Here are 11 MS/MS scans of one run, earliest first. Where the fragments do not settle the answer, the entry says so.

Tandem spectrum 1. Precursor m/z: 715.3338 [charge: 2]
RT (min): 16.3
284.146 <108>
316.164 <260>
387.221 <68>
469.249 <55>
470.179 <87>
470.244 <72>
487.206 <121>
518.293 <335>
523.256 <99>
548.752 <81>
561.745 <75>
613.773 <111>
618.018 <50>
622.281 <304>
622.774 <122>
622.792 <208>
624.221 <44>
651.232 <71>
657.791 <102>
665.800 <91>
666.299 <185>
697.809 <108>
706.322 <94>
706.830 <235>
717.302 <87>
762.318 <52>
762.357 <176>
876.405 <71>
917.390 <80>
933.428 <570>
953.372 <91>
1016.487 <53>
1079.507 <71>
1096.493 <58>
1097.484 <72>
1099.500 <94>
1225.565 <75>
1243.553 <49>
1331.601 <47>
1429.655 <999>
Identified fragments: 316.164 (b3-H2O) | 387.221 (y3-NH3) | 518.293 (y4) | 548.752 (y9^2+) | 613.773 (y10-NH3^2+) | 622.281 (y10^2+) | 665.800 (y11^2+) | 706.322 (parent-H2O^2+) | 706.830 (parent-NH3^2+) | 762.357 (y6) | 876.405 (y7) | 933.428 (y8) | 1096.493 (y9) | 1225.565 (y10-H2O) | 1243.553 (y10) | 1429.655 (parent)
Putative peptide: VSFYGNEN(deam)NKEK
Assignment confidence: very likely, 95%
Formula: C62H92N16O23
Protein's organism: Flavobacterium johnsoniae
Observed mass: 1428.653 Da

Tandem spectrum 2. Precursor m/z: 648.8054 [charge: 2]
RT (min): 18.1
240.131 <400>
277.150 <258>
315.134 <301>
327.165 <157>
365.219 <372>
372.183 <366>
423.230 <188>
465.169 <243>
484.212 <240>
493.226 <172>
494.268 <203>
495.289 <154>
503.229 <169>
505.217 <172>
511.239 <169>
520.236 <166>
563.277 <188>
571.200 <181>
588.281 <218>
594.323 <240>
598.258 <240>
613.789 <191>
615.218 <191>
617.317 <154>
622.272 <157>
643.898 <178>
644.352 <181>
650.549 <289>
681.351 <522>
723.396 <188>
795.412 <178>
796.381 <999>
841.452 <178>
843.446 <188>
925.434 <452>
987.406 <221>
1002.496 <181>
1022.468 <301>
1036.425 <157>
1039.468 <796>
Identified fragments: 240.131 (b3-H2O) | 277.150 (y2-NH3) | 365.219 (y3) | 372.183 (b4) | 484.212 (b5-NH3) | 511.239 (y9-H2O^2+) | 520.236 (y9^2+) | 594.323 (y5) | 598.258 (b6-H2O) | 681.351 (y6) | 796.381 (y7) | 925.434 (y8) | 1039.468 (y9)
Putative peptide: ASVNEN(deam)STQAFK
Assignment confidence: near certain, 98%
Formula: C54H85N15O22
Protein's organism: Flavobacterium johnsoniae
Observed mass: 1295.596 Da

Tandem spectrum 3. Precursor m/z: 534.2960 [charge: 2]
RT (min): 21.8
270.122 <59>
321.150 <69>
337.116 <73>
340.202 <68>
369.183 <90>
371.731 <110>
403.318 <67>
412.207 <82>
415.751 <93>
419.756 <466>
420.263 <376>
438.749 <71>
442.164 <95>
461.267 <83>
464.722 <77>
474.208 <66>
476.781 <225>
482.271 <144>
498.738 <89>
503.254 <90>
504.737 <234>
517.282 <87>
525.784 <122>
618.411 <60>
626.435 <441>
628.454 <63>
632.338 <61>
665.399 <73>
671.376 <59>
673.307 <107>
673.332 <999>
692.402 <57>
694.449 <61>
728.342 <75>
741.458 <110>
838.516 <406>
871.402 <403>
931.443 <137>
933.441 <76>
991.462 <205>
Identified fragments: 419.756 (y7^2+) | 442.164 (b4) | 476.781 (y8^2+) | 482.271 (internal PDLR) | 525.784 (parent-NH3^2+) | 626.435 (y5) | 741.458 (y6) | 838.516 (y7)
Putative peptide: N(deam)NPDLRPIK
Assignment confidence: very likely, 90%
Lower-ranked matches: NN(deam)PDLRPIK [long shot, 5%]
The site of the modification is ambiguous.
Formula: C46H78N14O15
Protein's organism: Flavobacterium johnsoniae
Observed mass: 1066.577 Da

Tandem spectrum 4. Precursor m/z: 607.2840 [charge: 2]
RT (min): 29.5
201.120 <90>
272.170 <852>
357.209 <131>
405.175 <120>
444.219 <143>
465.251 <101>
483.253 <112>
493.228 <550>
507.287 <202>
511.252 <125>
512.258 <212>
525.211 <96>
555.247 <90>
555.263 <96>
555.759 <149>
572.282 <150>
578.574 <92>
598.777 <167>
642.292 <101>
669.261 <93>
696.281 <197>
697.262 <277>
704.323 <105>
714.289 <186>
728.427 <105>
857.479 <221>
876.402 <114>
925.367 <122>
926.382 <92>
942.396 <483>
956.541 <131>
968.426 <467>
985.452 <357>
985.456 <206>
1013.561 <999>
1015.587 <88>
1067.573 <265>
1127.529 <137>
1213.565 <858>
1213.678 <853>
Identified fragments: 201.120 (a2) | 272.170 (y2) | 444.219 (y4) | 483.253 (a5) | 493.228 (y9^2+) | 511.252 (b5) | 555.247 (y5-NH3) | 572.282 (y5) | 598.777 (parent-NH3^2+) | 642.292 (b6) | 925.367 (b9-NH3) | 942.396 (b9) | 968.426 (y9-NH3) | 985.452 (y9) | 1213.565 (parent)
Putative peptide: DLQT(-h2o)AMQGDPR
Assignment confidence: likely, 80%
Observed mass: 1212.553 Da

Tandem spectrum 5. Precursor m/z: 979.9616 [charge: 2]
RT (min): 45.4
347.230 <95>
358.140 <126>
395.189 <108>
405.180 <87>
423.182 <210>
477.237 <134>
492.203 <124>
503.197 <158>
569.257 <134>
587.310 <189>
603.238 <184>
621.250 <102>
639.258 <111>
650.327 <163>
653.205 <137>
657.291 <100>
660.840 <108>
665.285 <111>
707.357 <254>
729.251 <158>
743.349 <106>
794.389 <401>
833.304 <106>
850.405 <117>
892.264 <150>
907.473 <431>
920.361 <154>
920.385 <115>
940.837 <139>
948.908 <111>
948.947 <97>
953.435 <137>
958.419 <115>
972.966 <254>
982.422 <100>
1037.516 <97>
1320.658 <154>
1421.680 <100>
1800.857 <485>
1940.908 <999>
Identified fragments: 347.230 (y3) | 405.180 (b4-H2O) | 423.182 (b4) | 492.203 (b5-H2O) | 621.250 (b6-H2O) | 639.258 (b6) | 650.327 (y6) | 660.840 (y13^2+) | 707.357 (y7) | 794.389 (y8) | 850.405 (y16^2+) | 907.473 (y9) | 1320.658 (y13) | 1800.857 (y17)
Putative peptide: TGTYSENN(deam)LALSGSSESIK
Assignment confidence: toss-up, 50%
Lower-ranked matches: TGTYSEN(deam)NLALSGSSESIK [toss-up, 45%]
The site of the modification is ambiguous.
Protein's organism: Flavobacterium johnsoniae
Observed mass: 1957.909 Da

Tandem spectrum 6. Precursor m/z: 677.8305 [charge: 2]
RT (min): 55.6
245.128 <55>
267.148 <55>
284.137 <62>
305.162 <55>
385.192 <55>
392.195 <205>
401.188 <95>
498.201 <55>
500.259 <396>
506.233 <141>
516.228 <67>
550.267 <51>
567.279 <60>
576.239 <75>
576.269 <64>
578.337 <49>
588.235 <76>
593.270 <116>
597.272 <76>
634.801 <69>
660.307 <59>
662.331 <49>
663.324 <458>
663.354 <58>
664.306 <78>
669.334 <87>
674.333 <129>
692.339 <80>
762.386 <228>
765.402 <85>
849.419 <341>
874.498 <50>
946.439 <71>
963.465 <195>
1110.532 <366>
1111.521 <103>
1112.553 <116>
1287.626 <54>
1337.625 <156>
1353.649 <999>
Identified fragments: 245.128 (b2) | 385.192 (y3-H2O) | 392.195 (b3) | 500.259 (y4) | 506.233 (b4) | 576.239 (b5-NH3) | 593.270 (b5) | 663.324 (y5) | 674.333 (b6-H2O) | 692.339 (b6) | 762.386 (y6) | 849.419 (y7) | 946.439 (y8-NH3) | 963.465 (y8) | 1110.532 (y9)
Putative peptide: PFFNSVYPNNR
Assignment confidence: near certain, 99%
Formula: C63H87N17O17
Observed mass: 1353.646 Da

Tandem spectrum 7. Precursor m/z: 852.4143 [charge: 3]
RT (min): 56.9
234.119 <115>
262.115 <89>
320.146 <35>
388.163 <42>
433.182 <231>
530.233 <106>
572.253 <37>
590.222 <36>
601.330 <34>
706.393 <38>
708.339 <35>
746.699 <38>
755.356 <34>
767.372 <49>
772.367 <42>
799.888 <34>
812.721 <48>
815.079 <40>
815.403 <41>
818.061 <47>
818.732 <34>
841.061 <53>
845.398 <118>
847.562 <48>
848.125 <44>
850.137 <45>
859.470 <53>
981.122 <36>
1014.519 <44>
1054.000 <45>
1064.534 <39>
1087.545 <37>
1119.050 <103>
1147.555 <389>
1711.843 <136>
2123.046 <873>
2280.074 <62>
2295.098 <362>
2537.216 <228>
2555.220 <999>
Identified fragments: none made
Putative peptide: no peptide assigned
Observed mass: 2554.221 Da

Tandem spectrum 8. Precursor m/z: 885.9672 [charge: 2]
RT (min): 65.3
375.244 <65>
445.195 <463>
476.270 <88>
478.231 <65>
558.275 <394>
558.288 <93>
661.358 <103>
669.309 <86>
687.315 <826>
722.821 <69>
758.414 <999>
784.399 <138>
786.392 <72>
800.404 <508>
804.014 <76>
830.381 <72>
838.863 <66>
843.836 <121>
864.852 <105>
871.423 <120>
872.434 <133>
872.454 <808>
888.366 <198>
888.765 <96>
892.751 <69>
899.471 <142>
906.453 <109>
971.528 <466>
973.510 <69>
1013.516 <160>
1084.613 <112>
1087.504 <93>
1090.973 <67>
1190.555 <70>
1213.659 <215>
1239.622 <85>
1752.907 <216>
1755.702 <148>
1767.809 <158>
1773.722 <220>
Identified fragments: 445.195 (b4) | 558.275 (b5) | 661.358 (y6) | 669.309 (b6-H2O) | 687.315 (b6) | 758.414 (y7) | 800.404 (b7) | 872.454 (y8) | 899.471 (b8) | 971.528 (y9) | 1013.516 (b9) | 1084.613 (y10) | 1213.659 (y11)
Putative peptide: SDLEIEIVNPQGTTVR
Assignment confidence: very likely, 90%
Formula: C75H127N21O28
Protein's organism: Flavobacterium johnsoniae
Observed mass: 1769.920 Da

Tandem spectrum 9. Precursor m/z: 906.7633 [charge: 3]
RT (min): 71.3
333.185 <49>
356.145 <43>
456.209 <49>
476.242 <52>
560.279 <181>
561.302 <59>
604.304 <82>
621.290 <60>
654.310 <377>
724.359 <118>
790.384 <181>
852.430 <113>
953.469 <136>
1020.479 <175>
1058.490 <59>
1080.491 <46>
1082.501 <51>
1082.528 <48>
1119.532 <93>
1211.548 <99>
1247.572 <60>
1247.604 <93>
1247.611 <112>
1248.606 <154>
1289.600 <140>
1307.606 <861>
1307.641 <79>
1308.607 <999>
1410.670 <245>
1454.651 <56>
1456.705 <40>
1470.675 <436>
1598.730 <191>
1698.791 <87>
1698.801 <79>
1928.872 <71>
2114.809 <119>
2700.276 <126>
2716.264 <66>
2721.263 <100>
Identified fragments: 333.185 (y3) | 456.209 (internal PQET) | 476.242 (b4) | 561.302 (y5) | 604.304 (b5) | 654.310 (y11^2+) | 724.359 (y6) | 790.384 (b6) | 852.430 (y7) | 953.469 (y8) | 1020.479 (b8) | 1082.501 (y9) | 1119.532 (b9) | 1247.604 (b10) | 1248.606 (b10 M+1) | 1289.600 (y11-H2O) | 1307.606 (y11) | 1308.607 (y11 M+1) | 1410.670 (b11) | 1470.675 (y12) | 1598.730 (y13)
Putative peptide: LYAQQWTEVQYPQETQYDLTGR with an M+1 precursor
Assignment confidence: very likely, 90%
Formula: C122H177N31O40
Protein's organism: Flavobacterium johnsoniae
Observed mass: 2717.268 Da (M+1 peak)

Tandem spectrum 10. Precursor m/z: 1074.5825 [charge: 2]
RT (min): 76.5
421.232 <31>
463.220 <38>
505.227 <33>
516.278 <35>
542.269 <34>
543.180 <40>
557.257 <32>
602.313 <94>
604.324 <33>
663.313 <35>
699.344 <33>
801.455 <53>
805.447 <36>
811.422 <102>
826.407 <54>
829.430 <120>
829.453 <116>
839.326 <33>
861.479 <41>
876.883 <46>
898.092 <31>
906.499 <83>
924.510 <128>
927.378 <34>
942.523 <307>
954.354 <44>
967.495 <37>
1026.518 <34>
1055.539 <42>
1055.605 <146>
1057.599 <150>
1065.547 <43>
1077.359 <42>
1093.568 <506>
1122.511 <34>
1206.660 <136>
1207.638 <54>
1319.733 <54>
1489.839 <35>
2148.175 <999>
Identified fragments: 463.220 (y4) | 602.313 (b6) | 699.344 (b8-NH3) | 811.422 (b9-H2O) | 826.407 (y7) | 829.430 (b9) | 829.453 (y16-NH3^2+) | 924.510 (b10-H2O) | 942.523 (b10) | 1055.605 (b11) | 1093.568 (y10) | 1206.660 (y11) | 1319.733 (y12) | 1489.839 (y14) | 2148.175 (parent)
Putative peptide: ITASTQGGLIIPGIYSLSNSR
Assignment confidence: very likely, 90%
Formula: C94H158N26O31
Protein's organism: Flavobacterium johnsoniae
Observed mass: 2147.150 Da

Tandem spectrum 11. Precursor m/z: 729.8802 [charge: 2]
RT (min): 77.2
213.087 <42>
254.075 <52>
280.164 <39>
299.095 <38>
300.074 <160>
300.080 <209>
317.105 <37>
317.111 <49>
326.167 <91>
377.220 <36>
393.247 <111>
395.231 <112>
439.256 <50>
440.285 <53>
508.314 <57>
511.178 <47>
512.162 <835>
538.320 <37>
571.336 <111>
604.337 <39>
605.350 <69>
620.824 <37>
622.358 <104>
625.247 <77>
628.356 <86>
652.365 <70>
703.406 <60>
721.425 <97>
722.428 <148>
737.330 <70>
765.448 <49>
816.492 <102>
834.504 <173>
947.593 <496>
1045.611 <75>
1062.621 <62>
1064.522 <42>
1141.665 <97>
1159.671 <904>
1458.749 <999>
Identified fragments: 213.087 (internal PD) | 300.080 (b3) | 377.220 (y3-H2O) | 395.231 (y3) | 439.256 (internal PDLL) | 440.285 (internal LLVN) | 508.314 (y4) | 512.162 (b5) | 538.320 (internal PDLLV) | 571.336 (y10-H2O^2+) | 622.358 (y5) | 625.247 (b6) | 652.365 (internal PDLLVN) | 721.425 (y6) | 816.492 (y7-H2O) | 834.504 (y7) | 947.593 (y8) | 1062.621 (y9) | 1064.522 (b10) | 1141.665 (y10-H2O) | 1159.671 (y10) | 1458.749 (parent)
Putative peptide: SDN(-nh3)PDLLVNIFTK
Assignment confidence: likely, 70%
Observed mass: 1457.746 Da

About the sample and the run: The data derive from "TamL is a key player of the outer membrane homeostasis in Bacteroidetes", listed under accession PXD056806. Sample source (organism): Flavobacterium johnsoniae. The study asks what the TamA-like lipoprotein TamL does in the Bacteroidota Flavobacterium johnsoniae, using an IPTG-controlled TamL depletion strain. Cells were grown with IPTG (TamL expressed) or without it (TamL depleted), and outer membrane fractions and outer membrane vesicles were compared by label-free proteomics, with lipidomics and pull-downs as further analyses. Outer membrane or OMV proteins digested by FASP with trypsin; nanoLC (C18 Aurora 25 cm, 60 min gradient) on timsTOF Pro with DDA-PASEF. Recorded for this sample: medium: CYE medium. Cleavage enzyme: trypsin. The instrument used was timsTOF Pro.